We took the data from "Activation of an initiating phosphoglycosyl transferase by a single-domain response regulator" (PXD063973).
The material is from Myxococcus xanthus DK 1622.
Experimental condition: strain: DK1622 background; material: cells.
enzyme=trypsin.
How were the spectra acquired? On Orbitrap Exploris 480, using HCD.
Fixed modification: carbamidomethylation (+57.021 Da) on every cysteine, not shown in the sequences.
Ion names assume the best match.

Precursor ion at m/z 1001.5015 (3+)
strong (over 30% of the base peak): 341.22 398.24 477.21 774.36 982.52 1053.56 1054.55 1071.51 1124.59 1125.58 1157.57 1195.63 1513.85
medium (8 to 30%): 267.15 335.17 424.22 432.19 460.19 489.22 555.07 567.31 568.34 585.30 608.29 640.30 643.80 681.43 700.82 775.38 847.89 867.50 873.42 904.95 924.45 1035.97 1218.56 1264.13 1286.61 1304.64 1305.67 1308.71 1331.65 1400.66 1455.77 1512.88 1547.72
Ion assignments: 341.22 y3+ +PPK, 398.24 y4+ +G, 568.34 y6+ +GI, 681.43 y7+ +L, 867.50 y9+ +GE, 982.52 y10+ +N(deam), 1053.56 y11+ +A, 1124.59 y12+ +A, 1195.63 y13+ +A, 1308.71 y14+ +I, 1455.77 y15+ +F, 477.21 b5+, 873.42 b9+, 1286.61 b13+, 1400.66 b14+ +N, 1547.72 b15+ +F, 1157.57 y23-H2O++, 460.19 b5-NH3+, 432.19 GYNP internal
Likeliest peptide: AAGYNPPTTQDVANFFIAAAN(deam)GELGIGPPK
How sure: confident
Modifications: deamidation on N21
Explained intensity: 57%
From protein: Uncharacterized protein (MXAN_4833, Q1D2X9)
Species: Myxococcus xanthus
Measured neutral mass: 3001.483 Da